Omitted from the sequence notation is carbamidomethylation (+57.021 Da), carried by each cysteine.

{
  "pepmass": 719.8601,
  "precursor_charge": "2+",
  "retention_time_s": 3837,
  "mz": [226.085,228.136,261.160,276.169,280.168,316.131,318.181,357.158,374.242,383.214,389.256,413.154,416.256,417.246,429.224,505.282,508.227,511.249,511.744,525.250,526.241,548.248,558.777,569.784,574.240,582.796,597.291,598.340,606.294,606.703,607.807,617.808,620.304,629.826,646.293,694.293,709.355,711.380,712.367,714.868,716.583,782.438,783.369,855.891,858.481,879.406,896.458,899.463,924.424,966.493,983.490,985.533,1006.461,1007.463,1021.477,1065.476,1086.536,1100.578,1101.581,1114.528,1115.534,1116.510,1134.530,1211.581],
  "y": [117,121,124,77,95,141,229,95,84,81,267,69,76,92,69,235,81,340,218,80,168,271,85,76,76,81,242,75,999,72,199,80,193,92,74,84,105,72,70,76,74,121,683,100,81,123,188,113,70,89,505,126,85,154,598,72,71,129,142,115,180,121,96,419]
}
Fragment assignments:
- y10++, 606.294
- y6+, 783.369
- y8+, 983.490
- y10+, 1211.581
- y10-H2O++, 597.291
- y4+, 505.282
- y5+, 620.304
- y7+, 896.458
- b5-NH3+, 526.241
- internal PMS, 316.131
- b2+, 228.136
- y9+, 1114.528
- y3+, 374.242
- b5-H2O+, 525.250
- b9+, 1065.476
Top hit: INPMSIYDMQVK
Certainty: 50%
Also possible: INPMSLYDMQVK (50%)
The sequence fits with Ile and with Leu.
Neutral mass: 1437.706 Da

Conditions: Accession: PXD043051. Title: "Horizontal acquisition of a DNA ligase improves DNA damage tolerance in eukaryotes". The sample was taken from Adineta vaga. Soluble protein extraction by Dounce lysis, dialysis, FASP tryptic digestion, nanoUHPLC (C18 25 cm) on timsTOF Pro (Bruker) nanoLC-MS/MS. Proteins were cut into peptides with trypsin. Acquisition was done on timsTOF Pro.